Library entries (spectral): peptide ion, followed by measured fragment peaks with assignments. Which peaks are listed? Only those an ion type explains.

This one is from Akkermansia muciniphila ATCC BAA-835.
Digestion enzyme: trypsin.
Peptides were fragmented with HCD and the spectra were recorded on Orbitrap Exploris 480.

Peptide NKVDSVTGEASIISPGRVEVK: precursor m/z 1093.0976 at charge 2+
-----
129.102/164 y1-H2O
226.119/171 b2-NH3
243.145/294 b2
324.204/102 b3-H2O
325.185/57 b3-NH3
342.214/383 b3
440.215/68 b4-NH3
457.241/434 b4
539.292/56 int(PGRVE)
544.274/135 b5
615.347/63 a6
625.327/89 b6-H2O
643.342/364 b6
726.375/76 b7-H2O
744.390/177 b7
784.468/562 y7
801.406/74 b8
864.980/119 y17++
865.480/155 y17++ iso1
871.501/775 y8
930.453/217 b9
970.508/246 b19++
984.586/374 y9
1001.493/165 b10
1020.049/196 b20++
1084.592/999 p-NH3++
1088.520/105 b11
1097.659/122 y10
1183.586/66 b12-H2O
1184.701/289 y11
1201.600/152 b12
1255.738/303 y12
1314.696/259 b13
1401.730/176 b14
1441.808/347 y14
1542.850/485 y15
1728.963/152 y17
1843.978/147 y18
-----
Est. probability: 99%

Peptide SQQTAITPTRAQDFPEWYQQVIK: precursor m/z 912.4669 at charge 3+
-----
101.071/366 Q immonium
120.080/130 F immonium
129.102/291 y1-H2O
136.075/115 Y immonium
147.113/152 y1
159.092/112 W immonium
199.071/102 b2-NH3
212.103/122 int(QT-H2O)
216.098/903 b2
227.102/104 int(PE)
230.114/189 int(QT)
257.124/106 int(QQ)
260.197/179 y2
327.130/153 b3-NH3
344.156/403 b3
359.268/111 y3
427.197/160 b4-H2O
445.204/196 b4
487.326/110 y4
498.234/281 b5-H2O
499.220/116 b5-NH3
516.243/201 b5
595.812/184 y9++
615.387/142 y5
629.323/133 b6
669.338/166 y10++
778.451/189 y6
906.777/120 p-NH3+++
964.523/193 y7
979.472/134 b17++
1003.513/724 y16++
1045.516/138 y17-NH3++
1054.041/999 y17++
1101.575/128 y18-H2O++
1110.582/963 y18++
1146.100/734 y19++
1190.622/389 y9
1196.619/765 y20++
1251.638/105 y21-H2O++
1252.133/284 y21-NH3++
1260.651/459 y21++
1337.697/262 y10
-----
Est. probability: 99%

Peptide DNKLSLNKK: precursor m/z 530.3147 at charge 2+
-----
129.102/999 y1-H2O
130.086/124 y1-NH3
147.113/292 y1
201.124/38 int(LS)
202.083/45 a2
213.051/39 b2-NH3
230.077/106 b2
243.146/143 int(NK)
275.208/114 y2
340.162/50 b3-H2O
341.145/105 b3-NH3
356.231/45 int(NKL)
358.174/60 b3
389.251/109 y3
407.264/58 y7-NH3++
415.777/222 y7++
443.261/56 a4
453.246/124 b4-H2O
454.229/88 b4-NH3
463.794/46 y8-H2O++
464.285/115 y8-NH3++
471.256/206 b4
472.798/410 y8++
502.339/84 y4
521.307/187 p-H2O++
521.799/492 p-NH3++
558.288/45 b5
572.343/52 y5-NH3
589.367/642 y5
684.441/90 y6-H2O
685.426/82 y6-NH3
702.451/821 y6
830.547/194 y7
913.515/91 b8
-----
Est. probability: 99%

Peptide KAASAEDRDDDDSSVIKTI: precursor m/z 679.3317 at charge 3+
-----
101.107/47 a1
183.113/47 b2-NH3
200.140/79 b2
215.139/113 y2-H2O
233.150/340 y2
242.186/209 int(IK)
343.234/86 y3-H2O
361.244/304 y3
474.331/50 y4
530.241/70 b10++
587.750/64 b11++
645.262/171 b12++
673.334/105 p-H2O+++
673.658/230 p-NH3+++
688.781/88 b13++
723.292/422 b14-H2O++
732.297/505 b14++
772.827/469 b15-H2O++
781.832/999 b15++
829.374/55 b16-H2O++
838.376/540 b16++
883.407/64 y16++
902.422/97 b17++
918.928/182 y17++
945.436/61 y18-H2O++
954.445/219 y18++
1562.665/79 b15
-----
Est. probability: 99%

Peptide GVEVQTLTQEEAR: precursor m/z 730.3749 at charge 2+
-----
102.055/147 E immonium
129.102/973 a2
157.097/484 b2
175.120/152 y1
201.124/126 int(VE-CO)
215.138/115 int(TL)
228.135/68 int(VQ)
229.119/88 int(VE)
246.156/110 y2
286.140/647 b3
375.199/78 y3
385.210/144 b4
504.243/212 y4
529.268/138 y9-H2O++
632.299/206 y5
693.348/76 y12-NH3++
721.371/93 p-H2O++
733.349/744 y6
846.432/481 y7
929.478/72 y8-H2O
947.481/999 y8
1057.528/174 y9-H2O
1058.516/231 y9-NH3
1075.538/958 y9
1174.608/290 y10
-----
Est. probability: 99%